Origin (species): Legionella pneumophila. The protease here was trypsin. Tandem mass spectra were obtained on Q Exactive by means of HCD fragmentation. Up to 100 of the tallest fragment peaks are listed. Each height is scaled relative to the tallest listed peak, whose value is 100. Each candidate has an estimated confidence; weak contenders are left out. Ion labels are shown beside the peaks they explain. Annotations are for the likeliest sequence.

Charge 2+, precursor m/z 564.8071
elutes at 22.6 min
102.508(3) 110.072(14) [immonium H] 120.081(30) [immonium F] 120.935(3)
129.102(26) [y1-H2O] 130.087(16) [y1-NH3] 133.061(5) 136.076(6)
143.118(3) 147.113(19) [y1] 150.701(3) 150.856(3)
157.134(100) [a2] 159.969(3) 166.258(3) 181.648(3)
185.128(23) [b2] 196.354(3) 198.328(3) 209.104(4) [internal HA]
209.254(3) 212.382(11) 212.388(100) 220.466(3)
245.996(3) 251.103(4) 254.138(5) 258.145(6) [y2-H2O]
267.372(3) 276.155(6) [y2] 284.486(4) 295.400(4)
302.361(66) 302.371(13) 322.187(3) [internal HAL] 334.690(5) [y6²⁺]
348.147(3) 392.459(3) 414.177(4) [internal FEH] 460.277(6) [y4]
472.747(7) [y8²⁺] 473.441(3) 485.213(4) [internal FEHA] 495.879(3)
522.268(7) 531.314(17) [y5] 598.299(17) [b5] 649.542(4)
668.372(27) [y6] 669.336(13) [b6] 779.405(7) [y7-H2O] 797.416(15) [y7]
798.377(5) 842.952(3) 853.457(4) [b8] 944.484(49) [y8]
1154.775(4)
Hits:
1) AIFEHALAEK (99%)
Chemical formula: C52H81N13O15 | Calculated monoisotopic mass: 1127.5975 Da | Share of listed intensity explained: 59% | Protein: ATP synthase subunit delta (atpH, Q5ZR98) | Organism: Legionella pneumophila | Measured neutral mass: 1127.600 Da